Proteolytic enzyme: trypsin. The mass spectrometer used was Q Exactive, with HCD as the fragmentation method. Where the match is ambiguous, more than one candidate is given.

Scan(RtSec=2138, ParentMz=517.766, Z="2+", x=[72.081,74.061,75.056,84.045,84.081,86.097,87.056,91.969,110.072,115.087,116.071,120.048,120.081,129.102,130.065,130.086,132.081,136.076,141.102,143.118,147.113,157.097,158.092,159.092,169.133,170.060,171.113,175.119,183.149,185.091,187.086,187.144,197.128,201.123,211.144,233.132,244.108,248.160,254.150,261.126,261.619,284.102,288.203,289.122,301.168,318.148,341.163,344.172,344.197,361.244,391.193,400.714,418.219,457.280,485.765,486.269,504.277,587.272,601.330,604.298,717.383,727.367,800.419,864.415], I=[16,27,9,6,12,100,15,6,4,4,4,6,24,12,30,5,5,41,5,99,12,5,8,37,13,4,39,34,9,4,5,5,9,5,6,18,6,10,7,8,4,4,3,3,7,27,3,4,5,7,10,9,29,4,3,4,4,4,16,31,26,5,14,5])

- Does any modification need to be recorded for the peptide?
  Yes. Modification list: oxidation on M3.

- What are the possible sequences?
  GIM[+15.9949]LWGWR
Match probability: 0.99

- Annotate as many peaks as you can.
  86.10	L/I immonium
143.12	a2
158.09	y1-NH3
159.09	W immonium
171.11	b2
175.12	y1
233.13	internal-IM[+15.9949]-CO
244.11	internal-WG
254.15	b3-CH4SO
261.13	internal-IM[+15.9949]
318.15	b3
344.17	y2-NH3
418.22	y3
485.77	parent-CH4SO^2
486.27	parent-CH4SO^2 M+1
587.27	y4-NH3
604.30	y4
717.38	y5
800.42	y6-CH4SO
864.42	y6

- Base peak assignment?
  Peak m/z 86.097 -> L/I immonium: the immonium ion of leucine or isoleucine.